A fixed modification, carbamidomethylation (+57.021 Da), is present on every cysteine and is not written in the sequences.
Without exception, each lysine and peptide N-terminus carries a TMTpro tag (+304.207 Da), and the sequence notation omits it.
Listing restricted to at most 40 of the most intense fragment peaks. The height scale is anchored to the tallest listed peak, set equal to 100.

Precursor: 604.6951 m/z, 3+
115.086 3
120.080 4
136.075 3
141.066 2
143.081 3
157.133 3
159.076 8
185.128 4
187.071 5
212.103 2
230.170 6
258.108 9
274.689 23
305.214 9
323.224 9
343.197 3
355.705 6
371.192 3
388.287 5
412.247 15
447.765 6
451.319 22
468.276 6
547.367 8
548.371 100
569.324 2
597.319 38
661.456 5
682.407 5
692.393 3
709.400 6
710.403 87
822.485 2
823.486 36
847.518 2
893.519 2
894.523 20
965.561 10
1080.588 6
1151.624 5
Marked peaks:
451.319,y1 +K
548.371,y2 +P
274.689,y2^2
661.456,y3 +I
847.518,y5 +N[+0.9840]A
468.276,b1 +Y
597.319,b2 +E
710.403,b3 +I
823.486,b4 +L
894.523,b5 +A
965.561,b6 +A
1080.588,b7 +N[+0.9840]
1151.624,b8 +A
692.393,b3-18
569.324,a2
682.407,a3
115.086,int AA-28
143.081,int AA
157.133,int LA-28
159.076,int AN[+0.9840]-28
185.128,int LA
187.071,int AN[+0.9840]
258.108,int AAN[+0.9840]
371.192,int LAAN[+0.9840]
136.075,imm. Y
305.214,whole tag
Proposed peptide: YEILAAN[+0.9840]AIPK
Probability: 0.99
Elemental formula: C72[13C]14H140N14[15N]4O23 | Mass error: -3.0 ppm | Matched intensity: 85% | Bond coverage: 10 of 10 | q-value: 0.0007 | Protein's organism: Homo sapiens

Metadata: Sample: Homo sapiens. Digest: trypsin. Instrument: Orbitrap Exploris 480, HCD.